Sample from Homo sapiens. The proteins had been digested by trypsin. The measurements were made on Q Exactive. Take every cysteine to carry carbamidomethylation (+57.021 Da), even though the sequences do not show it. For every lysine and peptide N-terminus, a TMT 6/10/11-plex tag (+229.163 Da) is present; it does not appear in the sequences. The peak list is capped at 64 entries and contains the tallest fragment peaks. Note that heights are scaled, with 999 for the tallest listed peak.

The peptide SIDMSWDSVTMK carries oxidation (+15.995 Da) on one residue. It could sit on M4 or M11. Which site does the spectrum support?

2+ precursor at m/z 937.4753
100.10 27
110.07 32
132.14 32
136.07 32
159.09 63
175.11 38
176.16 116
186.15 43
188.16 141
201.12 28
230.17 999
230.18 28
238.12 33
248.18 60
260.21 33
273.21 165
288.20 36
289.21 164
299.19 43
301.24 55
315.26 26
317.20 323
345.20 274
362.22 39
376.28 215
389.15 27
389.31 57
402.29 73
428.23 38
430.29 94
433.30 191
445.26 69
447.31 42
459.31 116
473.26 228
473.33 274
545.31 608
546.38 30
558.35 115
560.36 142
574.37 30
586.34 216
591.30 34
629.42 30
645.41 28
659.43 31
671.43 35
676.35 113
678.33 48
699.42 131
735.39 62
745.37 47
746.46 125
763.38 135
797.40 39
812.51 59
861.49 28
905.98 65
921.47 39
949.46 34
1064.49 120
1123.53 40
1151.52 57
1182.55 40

The peptide is SIDMSWDSVTM[Oxidation]K, with the modification on M11. The assignment to M11 agrees with b4 at 676.35, b5 at 763.38 and b7 at 1064.49, while the assignment to M4 does not.

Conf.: 0.99
Peak identities: 230.17: intact tag; 289.21: a1; 317.20: b1; 376.28: y1; 389.15: int. SWD; 402.29: a2; 430.29: b2; 459.31: y2-64; 545.31: b3; 560.36: y3-64; 659.43: y4-64; 676.35: b4; 735.39: a5; 745.37: b5-18; 746.46: y5-64; 763.38: b5; 861.49: y6-64; 921.47: a6; 949.46: b6; 1064.49: b7; 1123.53: a8; 1151.52: b8